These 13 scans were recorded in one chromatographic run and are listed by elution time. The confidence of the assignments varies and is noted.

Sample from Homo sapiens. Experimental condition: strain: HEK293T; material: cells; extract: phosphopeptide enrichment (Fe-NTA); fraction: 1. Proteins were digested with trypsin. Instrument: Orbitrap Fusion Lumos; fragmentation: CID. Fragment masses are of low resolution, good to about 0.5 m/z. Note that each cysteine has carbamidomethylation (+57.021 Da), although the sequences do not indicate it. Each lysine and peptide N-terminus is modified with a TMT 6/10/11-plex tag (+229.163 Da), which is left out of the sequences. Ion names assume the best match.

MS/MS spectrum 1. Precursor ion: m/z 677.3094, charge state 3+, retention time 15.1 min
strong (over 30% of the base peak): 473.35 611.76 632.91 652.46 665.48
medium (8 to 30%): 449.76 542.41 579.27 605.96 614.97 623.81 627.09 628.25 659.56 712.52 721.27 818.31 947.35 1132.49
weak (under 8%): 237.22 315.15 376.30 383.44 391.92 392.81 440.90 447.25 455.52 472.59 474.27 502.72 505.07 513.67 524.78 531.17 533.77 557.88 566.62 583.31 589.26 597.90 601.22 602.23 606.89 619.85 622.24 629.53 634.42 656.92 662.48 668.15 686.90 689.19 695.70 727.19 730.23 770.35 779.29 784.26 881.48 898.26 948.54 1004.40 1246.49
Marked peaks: 376.30 y1 +K, 473.35 y2 +P, 727.19 y4 +SS(ph), 784.26 y5 +G, 392.81 y5++, 898.26 y6 +N, 449.76 y6++, 513.67 y7++ +Q, 531.17 b3 +GDE, 602.23 b4 +A, 689.19 b5 +S, 818.31 b6 +E, 947.35 b7 +E, 1004.40 b8 +G, 502.72 b8++, 1132.49 b9 +Q, 1246.49 b10 +N, 623.81 b10++, 652.46 b11++ +G, 614.97 b10-H2O++, 730.23 b13-H3PO4++, 770.35 b13-H2O++, 542.41 y8++ or y3-H3PO4, 948.54 b7 M+1
Peptide call: GDEASEEGQNGSS(ph)PK - fairly confident, 95%
Intensity explained: 40%; Backbone bonds with an ion: 11 of 14; Protein's organism: Homo sapiens; Precursor neutral mass: 2028.906 Da

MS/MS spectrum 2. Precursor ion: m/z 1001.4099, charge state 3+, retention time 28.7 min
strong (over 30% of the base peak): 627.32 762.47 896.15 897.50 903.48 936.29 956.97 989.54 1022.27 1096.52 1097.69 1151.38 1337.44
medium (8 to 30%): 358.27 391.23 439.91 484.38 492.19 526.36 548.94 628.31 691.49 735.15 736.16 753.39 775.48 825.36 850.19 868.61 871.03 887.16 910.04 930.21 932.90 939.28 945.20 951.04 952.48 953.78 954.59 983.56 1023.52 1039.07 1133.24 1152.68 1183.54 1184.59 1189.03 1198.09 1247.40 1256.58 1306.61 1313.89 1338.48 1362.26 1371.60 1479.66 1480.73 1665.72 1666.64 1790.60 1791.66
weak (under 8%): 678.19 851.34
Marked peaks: 391.23 y3 +ESR, 492.19 y4 +T, 678.19 y6 +GE, 735.15 y7 +G, 850.19 y8 +D, 1022.27 y10 +GD, 1151.38 y11 +E, 1337.44 y13 +GE, 762.47 y15++ +GE, 953.78 y18++ +SS(ph)E, 358.27 b1 +Q, 526.36 b3 +PA, 627.32 b4 +T, 825.36 b6 +PT, 896.15 b7 +A, 484.38 b8++ +A, 1096.52 b9 +E, 548.94 b9++, 1183.54 b10 +S, 1479.66 b12 +S(ph)E, 1665.72 b14 +GE, 1306.61 b24++, 753.39 y15-H2O++, 1313.89 y26-H2O++, 1362.26 b25-H2O++, 628.31 b4 M+1, 736.16 y7 M+1, 851.34 y8 M+1, 1097.69 b9 M+1, 1338.48 y13 M+1, 1480.73 b12 M+1, 1666.64 b14 M+1
Peptide call: QPATPTAAESS(ph)EGEGEEGDDGGETESR - fairly confident, 90% / QPATPTAAES(ph)SEGEGEEGDDGGETESR - doubtful, 5%
Intensity explained: 55%; Backbone bonds with an ion: 17 of 26; Protein's organism: Homo sapiens; Precursor neutral mass: 3001.208 Da

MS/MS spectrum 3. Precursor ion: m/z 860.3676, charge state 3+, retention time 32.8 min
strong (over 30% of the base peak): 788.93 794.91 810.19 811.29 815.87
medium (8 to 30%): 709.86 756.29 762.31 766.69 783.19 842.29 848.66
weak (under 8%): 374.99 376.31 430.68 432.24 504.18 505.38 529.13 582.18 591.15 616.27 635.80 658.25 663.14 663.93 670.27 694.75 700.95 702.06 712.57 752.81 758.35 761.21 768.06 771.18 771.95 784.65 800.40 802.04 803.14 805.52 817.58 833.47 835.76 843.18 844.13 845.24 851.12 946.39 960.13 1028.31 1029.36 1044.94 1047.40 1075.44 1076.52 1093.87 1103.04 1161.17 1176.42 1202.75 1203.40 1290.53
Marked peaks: 374.99 y3 +AER, 504.18 y4 +E, 591.15 y5 +S, 960.13 y8 +SS(ph)D, 1161.17 y10 +NS, 752.81 y13++ +TNQ, 616.27 b4, 946.39 b7 +NES, 1075.44 b8 +E, 1176.42 b9 +T, 1290.53 b10 +N, 709.86 b11++ +Q, 766.69 b12++ +N, 810.19 b13++ +S, 842.29 b6-NH3, 843.18 b6-NH3 M+1, 1076.52 b8 M+1
Peptide call: SSLVNESETNQNSSS(ph)DSEAER - tentative, 40% / SSLVNESETNQNSS(ph)SDSEAER - doubtful, 35% / SSLVNESETNQNSSSDS(ph)EAER - doubtful, 10%
Protein's organism: Homo sapiens; Precursor neutral mass: 2578.081 Da

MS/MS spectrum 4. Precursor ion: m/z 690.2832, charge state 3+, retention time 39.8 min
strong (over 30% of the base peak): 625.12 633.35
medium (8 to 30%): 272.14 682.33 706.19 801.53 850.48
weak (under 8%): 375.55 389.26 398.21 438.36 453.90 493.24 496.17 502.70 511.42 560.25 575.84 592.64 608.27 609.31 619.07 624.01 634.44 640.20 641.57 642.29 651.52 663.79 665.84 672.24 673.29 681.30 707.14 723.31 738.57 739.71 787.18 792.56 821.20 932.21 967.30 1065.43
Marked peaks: 272.14 y2 +PR, 706.19 y6, 1065.43 y9 +DED, 560.25 b7++, 625.12 b8++ +E, 398.21 y4-H3PO4, 608.27 y6-H3PO4, 389.26 b5-H3PO4++, 453.90 b6-H3PO4++, 575.84 b8-H3PO4++, 633.35 b9-H3PO4++, 738.57 b11-H3PO4++, 850.48 b13-H3PO4++, 707.14 y6 M+1
Peptide call: HGS(ph)FHEDEDPIGS(ph)PR - confident, 99%
Intensity explained: 67%; Backbone bonds with an ion: 5 of 14; Protein's organism: Homo sapiens; Precursor neutral mass: 2067.828 Da

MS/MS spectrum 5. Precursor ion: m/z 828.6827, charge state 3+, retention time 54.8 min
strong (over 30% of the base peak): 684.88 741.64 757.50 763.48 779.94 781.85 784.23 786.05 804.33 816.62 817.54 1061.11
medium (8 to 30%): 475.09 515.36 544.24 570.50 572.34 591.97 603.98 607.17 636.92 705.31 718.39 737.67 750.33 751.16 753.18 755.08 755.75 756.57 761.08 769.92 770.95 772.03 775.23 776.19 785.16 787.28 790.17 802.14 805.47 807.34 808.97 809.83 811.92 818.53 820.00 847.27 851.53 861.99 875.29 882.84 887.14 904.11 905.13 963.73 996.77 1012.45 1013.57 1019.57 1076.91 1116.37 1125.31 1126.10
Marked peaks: 904.11 y7, 1116.37 y9 +LV, 591.97 b6++, 684.88 b8++ +GE, 741.64 b9++ +L, 996.77 b13++, 1061.11 b14++ +E, 515.36 b3-H3PO4, 807.34 b5-H2O, 781.85 b10-H2O++ or y12-H3PO4++
Peptide call: DTS(ph)PDKGELVS(ph)DEEEDT - fairly confident, 85% / DT(ph)SPDKGELVS(ph)DEEEDT - doubtful, 10%
Intensity explained: 20%; Backbone bonds with an ion: 6 of 16; Protein's organism: Homo sapiens; Precursor neutral mass: 2483.026 Da

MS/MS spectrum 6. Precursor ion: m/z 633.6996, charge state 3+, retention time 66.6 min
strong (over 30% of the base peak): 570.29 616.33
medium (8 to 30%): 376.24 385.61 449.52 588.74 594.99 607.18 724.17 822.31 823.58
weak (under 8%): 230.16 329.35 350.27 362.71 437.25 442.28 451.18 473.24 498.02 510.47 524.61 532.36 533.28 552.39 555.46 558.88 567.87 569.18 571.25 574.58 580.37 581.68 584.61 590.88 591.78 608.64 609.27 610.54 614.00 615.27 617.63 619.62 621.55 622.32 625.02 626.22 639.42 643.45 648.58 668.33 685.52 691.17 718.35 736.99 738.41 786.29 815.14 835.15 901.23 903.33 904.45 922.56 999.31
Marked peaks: 376.24 y1 +K, 473.24 y2 +P, 570.29 y3 +P, 442.28 b2 +VI, 685.52 b4 +SR, 532.36 b8++, 639.42 y4-H3PO4, 738.41 y5-H3PO4, 922.56 y7-H3PO4, 558.88 y9-H3PO4++, 736.99 y12-H3PO4++, 668.33 b4-NH3, 616.33 b10-H3PO4++, 571.25 y3 M+1
Peptide call: VISRPPPSVS(ph)PPK - confident, 98%
Intensity explained: 44%; Backbone bonds with an ion: 6 of 12; Protein's organism: Homo sapiens; Precursor neutral mass: 1898.077 Da

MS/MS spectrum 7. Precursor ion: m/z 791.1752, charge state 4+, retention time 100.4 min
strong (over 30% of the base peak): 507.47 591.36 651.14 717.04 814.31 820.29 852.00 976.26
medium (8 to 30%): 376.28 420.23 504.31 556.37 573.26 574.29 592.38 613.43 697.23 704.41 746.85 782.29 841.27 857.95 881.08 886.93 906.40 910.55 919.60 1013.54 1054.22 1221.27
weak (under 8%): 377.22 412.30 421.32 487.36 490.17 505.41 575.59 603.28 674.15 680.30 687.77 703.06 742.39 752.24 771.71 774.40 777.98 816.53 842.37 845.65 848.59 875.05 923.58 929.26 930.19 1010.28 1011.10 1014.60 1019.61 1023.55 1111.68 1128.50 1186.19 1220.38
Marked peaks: 376.28 y1 +K, 504.31 y2 +Q, 591.36 y3 +S, 704.41 y4 +I, 906.40 y6 +DS, 816.53 y13++, 573.26 b3 +EVD, 1111.68 b5 +KT(ph), 919.60 b12++, 976.26 b13++ +I, 1128.50 b16++ +SSM, 1186.19 b17++ +D, 487.36 y2-NH3, 574.29 y3-NH3, 774.40 y5-NH3, 1013.54 b5-H3PO4, 507.47 b5-H3PO4++, 717.04 b9-H3PO4++, 910.55 b12-H2O++, 1054.22 b15-H2O++, 814.31 b11-H3PO4++ or b10++, 377.22 y1 M+1, 505.41 y2 M+1, 592.38 y3 M+1, 1014.60 b5-H3PO4 M+1
Peptide call: EVDKT(ph)PPPQPPLISSMDSISQK - fairly confident, 95%
Intensity explained: 51%; Backbone bonds with an ion: 11 of 21; Protein's organism: Homo sapiens; Precursor neutral mass: 3160.672 Da

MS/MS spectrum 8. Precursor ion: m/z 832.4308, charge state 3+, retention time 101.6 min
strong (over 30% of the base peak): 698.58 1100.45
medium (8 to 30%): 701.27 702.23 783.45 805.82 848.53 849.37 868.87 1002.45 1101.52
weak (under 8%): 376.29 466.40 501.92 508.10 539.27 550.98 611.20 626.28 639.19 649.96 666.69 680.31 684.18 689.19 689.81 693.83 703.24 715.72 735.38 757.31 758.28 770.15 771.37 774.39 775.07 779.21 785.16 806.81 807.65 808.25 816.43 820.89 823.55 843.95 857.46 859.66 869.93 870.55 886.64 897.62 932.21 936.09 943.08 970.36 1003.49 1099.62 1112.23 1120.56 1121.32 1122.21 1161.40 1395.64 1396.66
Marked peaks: 376.29 y1 +K, 539.27 y2 +Y, 626.28 y3 +S, 757.31 y4 +M, 870.55 y5 +I, 649.96 y9++, 1395.64 y10 +P, 698.58 y10++, 859.66 y14++, 943.08 y15++ +S(ph), 611.20 b4, 1100.45 b9, 680.31 b5-H3PO4, 1002.45 b9-H3PO4, 501.92 b9-H3PO4++, 1099.62 b10-H3PO4, 820.89 b15-H3PO4++, 886.64 b16-H3PO4++, 758.28 y4 M+1, 1003.49 b9-H3PO4 M+1, 1101.52 b9 M+1, 1396.66 y10 M+1
Peptide call: QGPVS(ph)PGPAPPPSFIMSYK - confident, 99%
Intensity explained: 53%; Backbone bonds with an ion: 9 of 18; Protein's organism: Homo sapiens; Precursor neutral mass: 2494.271 Da

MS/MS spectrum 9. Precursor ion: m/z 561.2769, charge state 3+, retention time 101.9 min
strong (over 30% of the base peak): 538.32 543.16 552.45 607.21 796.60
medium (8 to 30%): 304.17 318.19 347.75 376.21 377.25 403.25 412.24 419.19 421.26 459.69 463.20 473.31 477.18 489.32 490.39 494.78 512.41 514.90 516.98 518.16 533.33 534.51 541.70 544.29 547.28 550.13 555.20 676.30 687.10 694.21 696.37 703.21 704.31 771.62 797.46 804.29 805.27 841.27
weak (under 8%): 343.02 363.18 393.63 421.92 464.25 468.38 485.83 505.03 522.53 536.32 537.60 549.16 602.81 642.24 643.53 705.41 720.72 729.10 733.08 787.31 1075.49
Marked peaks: 343.02 y3 +PAR, 421.26 y7++, 489.32 y9-H3PO4++, 304.17 y5++ or b3++, 347.75 y6++ or b4++, 494.78 y8++ or b6++, 538.32 y9++ or b7++, 607.21 y5 or b3, 676.30 y11++ or b4-H2O, 694.21 y6 or b4, 841.27 y7 or b5, 555.20 precursor-H2O+++
Peptide call: TLYSFFSPS(ph)PAR - leaning, 70% / TLYSFFS(ph)PSPAR - doubtful, 25%
Protein's organism: Homo sapiens; Precursor neutral mass: 1680.809 Da

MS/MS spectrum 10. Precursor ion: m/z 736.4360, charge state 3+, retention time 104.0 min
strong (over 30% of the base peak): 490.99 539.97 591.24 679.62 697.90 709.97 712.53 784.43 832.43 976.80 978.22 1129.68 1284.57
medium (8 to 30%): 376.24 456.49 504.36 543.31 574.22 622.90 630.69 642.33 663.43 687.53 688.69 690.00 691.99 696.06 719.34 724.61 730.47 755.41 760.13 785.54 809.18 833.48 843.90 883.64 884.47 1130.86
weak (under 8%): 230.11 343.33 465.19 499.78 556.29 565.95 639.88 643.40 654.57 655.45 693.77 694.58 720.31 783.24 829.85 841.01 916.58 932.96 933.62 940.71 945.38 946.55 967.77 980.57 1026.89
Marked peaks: 376.24 y1 +K, 504.36 y3 +GA, 591.24 y4 +S, 719.34 y5 +Q, 832.43 y6 +L, 945.38 y7 +L, 1129.68 y9 +PS, 783.24 y12++ +IRS(ph), 932.96 y15++ +SLV, 343.33 b1 +L, 543.31 b3 +SL, 642.33 b4 +V, 755.41 b5 +I, 456.49 b6++ +R, 539.97 b7++ +S(ph), 688.69 b10++ +PSL, 809.18 b12++ +LQ, 916.58 b15++ +SGA, 574.22 y4-NH3, 556.29 y9-H2O++, 980.57 b7-H3PO4, 490.99 b7-H3PO4++, 622.90 b9-H2O++, 679.62 b10-H2O++, 696.06 b11-H3PO4++, 760.13 b12-H3PO4++, 843.90 b13-NH3++ or b13-H2O++, 730.47 precursor-H2O+++, 643.40 b4 M+1, 720.31 y5 M+1, 833.48 y6 M+1, 1130.86 y9 M+1
Peptide call: LSLVIRS(ph)PSLLQSGAK - fairly confident, 95%
Intensity explained: 45%; Backbone bonds with an ion: 12 of 15; Protein's organism: Homo sapiens; Precursor neutral mass: 2206.286 Da

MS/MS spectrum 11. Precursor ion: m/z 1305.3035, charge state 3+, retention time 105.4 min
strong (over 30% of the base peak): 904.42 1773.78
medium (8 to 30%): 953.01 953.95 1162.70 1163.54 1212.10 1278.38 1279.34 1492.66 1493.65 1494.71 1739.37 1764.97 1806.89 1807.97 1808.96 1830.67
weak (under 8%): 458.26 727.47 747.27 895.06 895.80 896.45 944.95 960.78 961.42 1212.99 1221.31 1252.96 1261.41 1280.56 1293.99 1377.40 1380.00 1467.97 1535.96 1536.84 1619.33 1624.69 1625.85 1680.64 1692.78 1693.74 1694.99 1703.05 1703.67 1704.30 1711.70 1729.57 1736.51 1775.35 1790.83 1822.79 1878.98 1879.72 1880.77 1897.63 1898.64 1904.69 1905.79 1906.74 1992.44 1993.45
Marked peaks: 1807.97 y13, 953.01 y14++ +P, 1212.10 y18++, 458.26 b2 +VE, 747.27 b5 +MGT, 1278.38 b10, 1492.66 b12 +VD, 1703.05 b26++, 1790.83 y13-NH3, 1806.89 y14-H3PO4, 960.78 y15-H3PO4++, 1162.70 y18-H3PO4++, 1692.78 b14-H2O, 904.42 y13++ or y14-H3PO4++, 1493.65 b12 M+1, 1808.96 y13 M+1
Peptide call: VEMGTSSQNDVDMSWIPQETLNQINKAS(ph)PR - leaning, 75% / VEMGTSSQNDVDMSWIPQET(ph)LNQINKASPR - doubtful, 10%
Protein's organism: Homo sapiens; Precursor neutral mass: 3912.889 Da

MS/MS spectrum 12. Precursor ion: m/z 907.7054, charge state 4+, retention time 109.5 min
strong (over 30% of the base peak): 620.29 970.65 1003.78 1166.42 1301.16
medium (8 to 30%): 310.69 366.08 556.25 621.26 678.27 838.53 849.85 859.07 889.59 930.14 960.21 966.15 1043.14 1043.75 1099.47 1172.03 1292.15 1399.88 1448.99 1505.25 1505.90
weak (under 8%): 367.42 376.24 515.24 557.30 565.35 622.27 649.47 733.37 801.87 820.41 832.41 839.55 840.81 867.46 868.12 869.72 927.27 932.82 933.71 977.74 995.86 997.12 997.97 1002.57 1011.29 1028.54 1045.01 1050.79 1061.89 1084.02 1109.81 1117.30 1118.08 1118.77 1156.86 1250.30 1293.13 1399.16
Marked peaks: 376.24 y1 +K, 620.29 y3 +PM(ox), 310.69 y3++, 733.37 y4 +I, 367.42 y4++, 832.41 y5 +V, 1028.54 y7 +PV, 565.35 y8++ +T, 649.47 y10++ +PA, 977.74 y15++, 1166.42 b18++, 1250.30 b20++ +PA, 1505.90 b12-H3PO4, 1117.30 b18-H3PO4++, 621.26 y3 M+1
Peptide call: AQPFGFIDS(ph)DTDAEEERIPATPVVIPM(ox)K - tentative, 45% / AQPFGFIDSDTDAEEERIPAT(ph)PVVIPM(ox)K - doubtful, 30% / AQPFGFIDSDT(ph)DAEEERIPATPVVIPM(ox)K - doubtful, 20%
Protein's organism: Homo sapiens; Precursor neutral mass: 3626.792 Da

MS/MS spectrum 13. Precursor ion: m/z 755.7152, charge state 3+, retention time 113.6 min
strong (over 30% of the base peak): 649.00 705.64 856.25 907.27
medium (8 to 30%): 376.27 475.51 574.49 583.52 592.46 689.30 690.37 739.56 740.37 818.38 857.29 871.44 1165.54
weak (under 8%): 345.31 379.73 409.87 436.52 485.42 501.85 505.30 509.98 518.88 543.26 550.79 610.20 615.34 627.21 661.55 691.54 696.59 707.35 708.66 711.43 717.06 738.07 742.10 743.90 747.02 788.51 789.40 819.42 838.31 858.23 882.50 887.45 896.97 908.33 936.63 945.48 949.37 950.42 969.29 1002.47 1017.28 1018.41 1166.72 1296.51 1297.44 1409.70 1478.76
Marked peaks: 376.27 y1 +K, 505.30 y2 +E, 592.46 y3 +S, 689.30 y4 +P, 856.25 y5 +S(ph), 969.29 y6 +I, 550.79 y7++ +M, 615.34 y8++ +E, 543.26 b3 +SLL, 818.38 b6 +FGA, 949.37 b7 +M, 475.51 b7++, 518.88 b8++ +S, 1165.54 b9 +E, 583.52 b9++, 1296.51 b10 +M, 649.00 b10++, 1409.70 b11 +I, 705.64 b11++, 945.48 b15++, 838.31 y5-H2O, 379.73 y5-H3PO4++, 871.44 y6-H3PO4, 1002.47 y7-H3PO4, 501.85 y7-H3PO4++, 574.49 b9-H2O++, 1478.76 b12-H3PO4, 740.37 b12-H3PO4++, 819.42 b6 M+1, 857.29 y5 M+1, 950.42 b7 M+1, 1166.72 b9 M+1
Peptide call: SLLFGAMSEMIS(ph)PSEK - confident, 99%
Intensity explained: 58%; Backbone bonds with an ion: 11 of 15; Protein's organism: Homo sapiens; Precursor neutral mass: 2264.124 Da